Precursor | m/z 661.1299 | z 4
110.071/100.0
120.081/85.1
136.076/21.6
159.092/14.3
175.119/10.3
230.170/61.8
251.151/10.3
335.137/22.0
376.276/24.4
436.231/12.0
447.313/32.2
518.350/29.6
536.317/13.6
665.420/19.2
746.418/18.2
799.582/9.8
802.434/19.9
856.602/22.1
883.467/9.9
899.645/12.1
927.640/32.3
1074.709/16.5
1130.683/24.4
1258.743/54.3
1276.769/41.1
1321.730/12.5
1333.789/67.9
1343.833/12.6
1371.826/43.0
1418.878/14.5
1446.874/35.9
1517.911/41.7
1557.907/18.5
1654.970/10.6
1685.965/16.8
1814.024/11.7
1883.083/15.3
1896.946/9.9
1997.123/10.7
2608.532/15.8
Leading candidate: (+229.16)-TAEEIK(+229.16)QIWQQYFAAK(+229.16) [99%]
Modifications: a TMT 6/10/11-plex tag on the N-terminus, a TMT 6/10/11-plex tag on K6 and a TMT 6/10/11-plex tag on K16
Monoisotopic mass: 2640.4884 Da
Bonds covered: 10 of 15
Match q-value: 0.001
From protein: ATP synthase mitochondrial F1 complex assembly factor 1 (ATPAF1, Q5TC12)
Position in protein: 157-172
Protein's organism: Homo sapiens
Measured neutral mass: 2640.490 Da
Order taken from the database: T1-K6
Annotated peaks:
110.071/100.0 = ?
120.081/85.1 = F immonium
136.076/21.6 = Y immonium
159.092/14.3 = W immonium
175.119/10.3 = ?
230.170/61.8 = whole tag
251.151/10.3 = ?
335.137/22.0 = ?
376.276/24.4 = y1+
436.231/12.0 = ?
447.313/32.2 = y2+
518.350/29.6 = y3+
536.317/13.6 = ?
665.420/19.2 = y4+
746.418/18.2 = ?
799.582/9.8 = ?
802.434/19.9 = ?
856.602/22.1 = ?
883.467/9.9 = ?
899.645/12.1 = ?
927.640/32.3 = ?
1074.709/16.5 = ?
1130.683/24.4 = b6+
1258.743/54.3 = b7+
1276.769/41.1 = ?
1321.730/12.5 = ?
1333.789/67.9 = ?
1343.833/12.6 = a8+
1371.826/43.0 = b8+
1418.878/14.5 = ?
1446.874/35.9 = ?
1517.911/41.7 = ?
1557.907/18.5 = b9+
1654.970/10.6 = ?
1685.965/16.8 = b10+
1814.024/11.7 = b11+
1883.083/15.3 = ?
1896.946/9.9 = ?
1997.123/10.7 = ?
2608.532/15.8 = ?

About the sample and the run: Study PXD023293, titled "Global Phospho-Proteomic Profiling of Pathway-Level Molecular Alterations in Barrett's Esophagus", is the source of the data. Sample origin: Homo sapiens. The sample: material: esophageal biopsy; multiplexed: Barrett's esophagus, paired adjacent normal and non-Barrett's control biopsies. For digestion, trypsin was used. Acquired on Q Exactive HF-X. These are deconvoluted peaks, so an ion of higher charge, the precursor included, can appear at its 1+ m/z.